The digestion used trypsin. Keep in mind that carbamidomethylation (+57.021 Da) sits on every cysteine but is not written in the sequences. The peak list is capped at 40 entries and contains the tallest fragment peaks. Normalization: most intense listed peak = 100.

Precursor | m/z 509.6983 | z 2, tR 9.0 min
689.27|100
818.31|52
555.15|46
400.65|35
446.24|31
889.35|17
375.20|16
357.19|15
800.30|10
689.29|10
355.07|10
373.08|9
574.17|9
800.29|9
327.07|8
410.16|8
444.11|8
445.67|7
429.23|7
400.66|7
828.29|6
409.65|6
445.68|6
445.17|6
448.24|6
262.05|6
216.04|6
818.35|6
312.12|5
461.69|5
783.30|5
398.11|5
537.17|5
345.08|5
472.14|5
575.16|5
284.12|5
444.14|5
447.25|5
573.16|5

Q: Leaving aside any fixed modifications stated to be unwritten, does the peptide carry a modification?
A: Yes. Mods: phosphorylation on Y4.

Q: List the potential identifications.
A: EAEY[+79.9663]AEAR
Conf.: 99%

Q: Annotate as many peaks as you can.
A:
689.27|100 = y5
818.31|52 = y6
555.15|46 = b4-H2O
400.65|35 = y6-H2O++
446.24|31 = y4
889.35|17 = y7
375.20|16 = y3
357.19|15 = y3-H2O
800.30|10 = y6-H2O
689.29|10 = ?
355.07|10 = int EY[+79.9663]-H2O
373.08|9 = int EY[+79.9663]
574.17|9 = ?
800.29|9 = ?
327.07|8 = ?
410.16|8 = ?
444.11|8 = ?
445.67|7 = ?
429.23|7 = ?
400.66|7 = ?
828.29|6 = ?
409.65|6 = y6++
445.68|6 = ?
445.17|6 = y7++
448.24|6 = ?
262.05|6 = ?
216.04|6 = immonium Y(ph)
818.35|6 = ?
312.12|5 = b3-H2O
461.69|5 = ?
783.30|5 = ?
398.11|5 = ?
537.17|5 = ?
345.08|5 = int EY[+79.9663]-CO
472.14|5 = ?
575.16|5 = ?
284.12|5 = ?
444.14|5 = ?
447.25|5 = ?
573.16|5 = b4

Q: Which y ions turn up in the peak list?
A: y3, y4, y5, y6 and y7.